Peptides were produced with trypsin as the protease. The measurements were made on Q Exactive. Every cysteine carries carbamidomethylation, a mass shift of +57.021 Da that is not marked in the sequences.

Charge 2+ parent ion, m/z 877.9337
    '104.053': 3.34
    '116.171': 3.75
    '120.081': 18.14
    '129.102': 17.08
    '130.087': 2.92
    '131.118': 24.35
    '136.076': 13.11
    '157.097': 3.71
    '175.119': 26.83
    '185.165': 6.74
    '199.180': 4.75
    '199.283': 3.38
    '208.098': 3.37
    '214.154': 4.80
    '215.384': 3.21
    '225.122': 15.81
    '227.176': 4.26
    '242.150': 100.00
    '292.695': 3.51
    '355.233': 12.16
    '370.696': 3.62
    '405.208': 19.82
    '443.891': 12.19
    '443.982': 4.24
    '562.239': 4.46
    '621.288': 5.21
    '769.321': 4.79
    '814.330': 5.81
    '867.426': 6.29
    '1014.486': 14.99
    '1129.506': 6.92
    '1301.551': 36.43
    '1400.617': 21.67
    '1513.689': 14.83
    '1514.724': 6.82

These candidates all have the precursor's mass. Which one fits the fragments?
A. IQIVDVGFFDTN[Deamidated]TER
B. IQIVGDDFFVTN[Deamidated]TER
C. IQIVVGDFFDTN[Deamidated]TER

Answer B: IQIVGDDFFVTN[Deamidated]TER.

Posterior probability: 98%
Peaks accounted for: b2 at 242.150; y11 at 1301.551; y1 at 175.119; y12 at 1400.617; y3 at 405.208; imm(F) at 120.081; int(VG-CO) at 129.102; b2-NH3 at 225.122; y8 at 1014.486; y13 at 1513.689; b3 at 355.233; y9 at 1129.506; y7 at 867.426; y5 at 621.288; a2 at 214.154; int(VG) at 157.097